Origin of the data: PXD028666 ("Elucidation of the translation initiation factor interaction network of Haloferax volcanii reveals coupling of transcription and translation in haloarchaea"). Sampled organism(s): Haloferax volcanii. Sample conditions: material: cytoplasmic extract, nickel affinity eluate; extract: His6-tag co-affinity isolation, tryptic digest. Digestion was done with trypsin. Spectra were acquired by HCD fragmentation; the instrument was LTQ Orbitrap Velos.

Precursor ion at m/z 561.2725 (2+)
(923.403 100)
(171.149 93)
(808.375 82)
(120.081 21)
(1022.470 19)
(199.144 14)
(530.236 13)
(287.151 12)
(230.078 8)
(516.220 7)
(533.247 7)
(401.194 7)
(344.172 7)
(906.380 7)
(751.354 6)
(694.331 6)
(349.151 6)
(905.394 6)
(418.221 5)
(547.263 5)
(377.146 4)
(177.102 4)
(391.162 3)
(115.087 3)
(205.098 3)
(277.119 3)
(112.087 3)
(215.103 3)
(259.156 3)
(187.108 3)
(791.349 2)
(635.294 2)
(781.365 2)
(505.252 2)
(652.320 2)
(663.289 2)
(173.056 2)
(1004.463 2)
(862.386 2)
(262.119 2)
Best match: VVDNVRTMGM
Assignment confidence: 80%
Measured neutral mass: 1120.530 Da
Ions assigned:
  694.331 y6
  808.375 y7
  923.403 y8
  1022.470 y9
  199.144 b2
  791.349 y7-NH3
  905.394 y8-H2O
  906.380 y8-NH3
  1004.463 y9-H2O
  171.149 a2
  187.108 VD-CO internal
  215.103 VD internal
  230.078 DN internal
  112.087 R-NH3 immonium